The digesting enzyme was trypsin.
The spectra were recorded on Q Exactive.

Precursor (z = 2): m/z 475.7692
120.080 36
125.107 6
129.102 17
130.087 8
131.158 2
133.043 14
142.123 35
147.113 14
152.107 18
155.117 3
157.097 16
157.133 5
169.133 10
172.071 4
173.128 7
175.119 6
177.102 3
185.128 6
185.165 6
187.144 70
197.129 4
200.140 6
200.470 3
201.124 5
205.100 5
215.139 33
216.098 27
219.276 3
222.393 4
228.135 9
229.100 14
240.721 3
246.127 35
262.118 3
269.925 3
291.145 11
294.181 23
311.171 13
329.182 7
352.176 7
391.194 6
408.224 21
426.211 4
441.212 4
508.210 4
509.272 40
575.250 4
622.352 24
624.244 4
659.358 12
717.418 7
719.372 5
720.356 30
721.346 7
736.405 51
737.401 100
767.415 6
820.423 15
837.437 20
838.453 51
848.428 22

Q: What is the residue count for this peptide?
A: A total of 8 residues.

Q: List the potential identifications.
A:
#1 LTNLTNFK	99%

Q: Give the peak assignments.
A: 120.08 = imm F; 129.10 = y1-H2O; 130.09 = y1-NH3; 147.11 = y1; 187.14 = a2; 197.13 = b2-H2O; 200.14 = NL-CO internal; 215.14 = b2; 216.10 = TN internal; 228.14 = NL internal; 262.12 = NF internal; 294.18 = y2; 311.17 = b3-H2O; 329.18 = b3; 391.19 = y3-NH3; 408.22 = y3; 509.27 = y4; 622.35 = y5; 719.37 = y6-NH3; 736.41 = y6; 820.42 = y7-NH3